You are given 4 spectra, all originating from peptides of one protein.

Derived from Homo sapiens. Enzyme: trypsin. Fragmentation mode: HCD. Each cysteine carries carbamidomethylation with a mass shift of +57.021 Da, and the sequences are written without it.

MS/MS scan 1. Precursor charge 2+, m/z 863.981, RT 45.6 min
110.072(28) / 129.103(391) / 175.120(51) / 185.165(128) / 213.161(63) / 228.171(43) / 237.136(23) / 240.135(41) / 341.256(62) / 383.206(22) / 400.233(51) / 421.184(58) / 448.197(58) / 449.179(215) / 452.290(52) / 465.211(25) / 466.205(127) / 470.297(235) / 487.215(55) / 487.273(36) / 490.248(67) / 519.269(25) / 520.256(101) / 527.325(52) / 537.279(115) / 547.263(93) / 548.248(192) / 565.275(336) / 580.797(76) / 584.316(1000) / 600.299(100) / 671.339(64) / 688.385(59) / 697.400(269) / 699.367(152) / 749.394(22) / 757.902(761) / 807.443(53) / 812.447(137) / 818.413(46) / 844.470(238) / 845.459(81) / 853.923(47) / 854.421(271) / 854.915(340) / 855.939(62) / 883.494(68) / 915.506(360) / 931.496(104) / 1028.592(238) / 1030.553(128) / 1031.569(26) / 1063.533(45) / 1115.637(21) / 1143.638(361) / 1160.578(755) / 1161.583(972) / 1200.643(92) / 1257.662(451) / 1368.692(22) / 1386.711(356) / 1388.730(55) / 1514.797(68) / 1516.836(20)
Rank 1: LVKEGGDIAFIPSPQR (0.99)
Marked peaks:
110.072(28) (?) / 129.103(391) (?) / 175.120(51) (y1) / 185.165(128) (a2) / 213.161(63) (b2) / 228.171(43) (int VK) / 237.136(23) (?) / 240.135(41) (?) / 341.256(62) (b3) / 383.206(22) (y3-NH3) / 400.233(51) (y3) / 421.184(58) (?) / 448.197(58) (?) / 449.179(215) (?) / 452.290(52) (b4-H2O) / 465.211(25) (?) / 466.205(127) (?) / 470.297(235) (b4) / 487.215(55) (?) / 487.273(36) (?) / 490.248(67) (?) / 519.269(25) (?) / 520.256(101) (?) / 527.325(52) (b5) / 537.279(115) (?) / 547.263(93) (?) / 548.248(192) (?) / 565.275(336) (?) / 580.797(76) (?) / 584.316(1000) (y5) / 600.299(100) (?) / 671.339(64) (?) / 688.385(59) (?) / 697.400(269) (y6) / 699.367(152) (b7) / 749.394(22) (y14-NH3 2+) / 757.902(761) (y14 2+) / 807.443(53) (y15 2+) / 812.447(137) (b8) / 818.413(46) (?) / 844.470(238) (y7) / 845.459(81) (?) / 853.923(47) (?) / 854.421(271) (?) / 854.915(340) (?) / 855.939(62) (?) / 883.494(68) (b9) / 915.506(360) (y8) / 931.496(104) (?) / 1028.592(238) (y9) / 1030.553(128) (b10) / 1031.569(26) (?) / 1063.533(45) (?) / 1115.637(21) (?) / 1143.638(361) (b11) / 1160.578(755) (?) / 1161.583(972) (?) / 1200.643(92) (y11) / 1257.662(451) (y12) / 1368.692(22) (y13-H2O) / 1386.711(356) (y13) / 1388.730(55) (?) / 1514.797(68) (y14) / 1516.836(20) (?)
Apparently also in the isolation window: QAEHVPPYDVVPSMR [z=2] - b4 (466.205); y4 (490.248); b5 (565.275); y6 (688.385); y9 (1063.533); y10 (1160.578)

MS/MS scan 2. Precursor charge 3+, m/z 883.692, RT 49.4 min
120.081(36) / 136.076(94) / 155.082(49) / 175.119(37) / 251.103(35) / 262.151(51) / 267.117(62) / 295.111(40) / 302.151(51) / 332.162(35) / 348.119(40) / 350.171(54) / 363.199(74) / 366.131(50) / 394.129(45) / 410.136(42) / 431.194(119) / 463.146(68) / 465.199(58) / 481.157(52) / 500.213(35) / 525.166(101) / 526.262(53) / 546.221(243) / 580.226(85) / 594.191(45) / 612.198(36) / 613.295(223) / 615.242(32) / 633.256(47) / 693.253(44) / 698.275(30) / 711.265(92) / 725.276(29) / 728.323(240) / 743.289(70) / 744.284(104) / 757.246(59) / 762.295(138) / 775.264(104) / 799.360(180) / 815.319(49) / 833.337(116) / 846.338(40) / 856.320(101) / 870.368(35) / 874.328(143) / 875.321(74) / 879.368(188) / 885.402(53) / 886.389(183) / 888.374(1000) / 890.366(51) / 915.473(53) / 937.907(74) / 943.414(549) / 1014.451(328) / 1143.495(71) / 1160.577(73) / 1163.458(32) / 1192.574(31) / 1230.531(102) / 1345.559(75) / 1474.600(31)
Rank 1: MYDDSYVPGFEDSEAGSADSYTSR (0.99)
Marked peaks:
120.081(36) (imm(F)) / 136.076(94) (imm(Y)) / 155.082(49) (int PG) / 175.119(37) (y1) / 251.103(35) (int SY) / 262.151(51) (y2) / 267.117(62) (a2) / 295.111(40) (b2) / 302.151(51) (int PGF) / 332.162(35) (int SYV-H2O) / 348.119(40) (int DSY-H2O) / 350.171(54) (int SYV) / 363.199(74) (y3) / 366.131(50) (int DSY) / 394.129(45) (int YDD) / 410.136(42) (b3) / 431.194(119) (int PGFE) / 463.146(68) (?) / 465.199(58) (int DSYV) / 481.157(52) (int YDDS) / 500.213(35) (?) / 525.166(101) (b4) / 526.262(53) (y4) / 546.221(243) (int PGFED) / 580.226(85) (?) / 594.191(45) (b5-H2O) / 612.198(36) (b5) / 613.295(223) (y5) / 615.242(32) (?) / 633.256(47) (int PGFEDS) / 693.253(44) (?) / 698.275(30) (?) / 711.265(92) (?) / 725.276(29) (?) / 728.323(240) (y6) / 743.289(70) (?) / 744.284(104) (?) / 757.246(59) (b6-H2O) / 762.295(138) (?) / 775.264(104) (b6) / 799.360(180) (y7) / 815.319(49) (?) / 833.337(116) (?) / 846.338(40) (a7) / 856.320(101) (b7-H2O) / 870.368(35) (?) / 874.328(143) (b7) / 875.321(74) (?) / 879.368(188) (y17-H2O 2+) / 885.402(53) (?) / 886.389(183) (y8) / 888.374(1000) (y17 2+) / 890.366(51) (?) / 915.473(53) (?) / 937.907(74) (y18 2+) / 943.414(549) (y9) / 1014.451(328) (y10) / 1143.495(71) (y11) / 1160.577(73) (?) / 1163.458(32) (?) / 1192.574(31) (?) / 1230.531(102) (y12) / 1345.559(75) (y13) / 1474.600(31) (y14)

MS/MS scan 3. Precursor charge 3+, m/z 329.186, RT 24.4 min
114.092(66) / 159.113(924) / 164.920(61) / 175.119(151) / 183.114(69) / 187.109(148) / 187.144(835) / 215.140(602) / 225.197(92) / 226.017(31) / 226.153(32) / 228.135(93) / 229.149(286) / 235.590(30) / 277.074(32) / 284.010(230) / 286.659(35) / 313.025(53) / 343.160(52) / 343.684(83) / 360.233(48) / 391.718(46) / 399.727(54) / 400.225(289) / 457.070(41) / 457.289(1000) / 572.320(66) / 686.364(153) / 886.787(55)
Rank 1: SVLNN(deam)PGKR (0.98)
Marked peaks:
114.092(66) (?) / 159.113(924) (a2) / 164.920(61) (?) / 175.119(151) (y1) / 183.114(69) (?) / 187.109(148) (b2) / 187.144(835) (?) / 215.140(602) (?) / 225.197(92) (?) / 226.017(31) (?) / 226.153(32) (?) / 228.135(93) (int LN) / 229.149(286) (y4 2+) / 235.590(30) (?) / 277.074(32) (?) / 284.010(230) (?) / 286.659(35) (y5 2+) / 313.025(53) (?) / 343.160(52) (int LNN(deam)) / 343.684(83) (y6 2+) / 360.233(48) (y3) / 391.718(46) (y7-NH3 2+) / 399.727(54) (?) / 400.225(289) (y7 2+) / 457.070(41) (?) / 457.289(1000) (y4) / 572.320(66) (y5) / 686.364(153) (y6) / 886.787(55) (?)

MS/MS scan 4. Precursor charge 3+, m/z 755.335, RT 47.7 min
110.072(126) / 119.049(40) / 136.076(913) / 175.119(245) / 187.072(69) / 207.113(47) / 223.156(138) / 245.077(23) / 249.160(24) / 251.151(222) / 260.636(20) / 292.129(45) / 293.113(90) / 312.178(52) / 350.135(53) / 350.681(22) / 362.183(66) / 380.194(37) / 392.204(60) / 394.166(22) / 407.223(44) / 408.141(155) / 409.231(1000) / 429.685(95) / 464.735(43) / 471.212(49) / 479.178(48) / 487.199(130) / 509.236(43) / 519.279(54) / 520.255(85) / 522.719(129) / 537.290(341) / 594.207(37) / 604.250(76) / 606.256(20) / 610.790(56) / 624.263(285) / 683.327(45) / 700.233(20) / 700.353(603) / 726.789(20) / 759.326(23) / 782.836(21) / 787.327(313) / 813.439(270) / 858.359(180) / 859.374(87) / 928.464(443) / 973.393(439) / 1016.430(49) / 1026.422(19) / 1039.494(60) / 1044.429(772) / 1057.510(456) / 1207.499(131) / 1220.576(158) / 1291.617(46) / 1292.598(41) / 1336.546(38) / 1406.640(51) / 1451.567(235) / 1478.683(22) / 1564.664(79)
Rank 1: HLEEDYADAYQ(deam)DLYQPHR (0.99)
Marked peaks:
110.072(126) (imm(H)) / 119.049(40) (?) / 136.076(913) (imm(Y)) / 175.119(245) (y1) / 187.072(69) (int AD) / 207.113(47) (?) / 223.156(138) (a2) / 245.077(23) (int ED) / 249.160(24) (?) / 251.151(222) (b2) / 260.636(20) (y4-NH3 2+) / 292.129(45) (int YQ) / 293.113(90) (int YQ(deam)) / 312.178(52) (y2) / 350.135(53) (int DYA) / 350.681(22) (y5 2+) / 362.183(66) (b3-H2O) / 380.194(37) (b3) / 392.204(60) (y3-NH3) / 394.166(22) (b6 2+) / 407.223(44) (y6 2+) / 408.141(155) (int EDY) / 409.231(1000) (y3) / 429.685(95) (b7 2+) / 464.735(43) (y7 2+) / 471.212(49) (?) / 479.178(48) (int EDYA) / 487.199(130) (b8 2+) / 509.236(43) (b4) / 519.279(54) (y4-H2O) / 520.255(85) (?) / 522.719(129) (b9 2+) / 537.290(341) (y4) / 594.207(37) (?) / 604.250(76) (b10 2+) / 606.256(20) (b5-H2O) / 610.790(56) (y9 2+) / 624.263(285) (b5) / 683.327(45) (y5-NH3) / 700.233(20) (?) / 700.353(603) (y5) / 726.789(20) (?) / 759.326(23) (?) / 782.836(21) (?) / 787.327(313) (b6) / 813.439(270) (y6) / 858.359(180) (b7) / 859.374(87) (?) / 928.464(443) (y7) / 973.393(439) (b8) / 1016.430(49) (a9) / 1026.422(19) (b9-H2O) / 1039.494(60) (y8-H2O) / 1044.429(772) (b9) / 1057.510(456) (y8) / 1207.499(131) (b10) / 1220.576(158) (y9) / 1291.617(46) (y10) / 1292.598(41) (?) / 1336.546(38) (b11) / 1406.640(51) (y11) / 1451.567(235) (b12) / 1478.683(22) (?) / 1564.664(79) (?)

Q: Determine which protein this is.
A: Voltage-dependent L-type calcium channel subunit beta-3 (CACNB3, P54284).

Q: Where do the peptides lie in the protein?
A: MYDDSYVPGFEDSEAGSADSYTSR (1-24), LVKEGGDIAFIPSPQR (108-123), SVLNNPGKR (227-235), HLEEDYADAYQDLYQPHR (424-441).

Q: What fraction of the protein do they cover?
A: Together they cover 67 out of 484 residues (14%).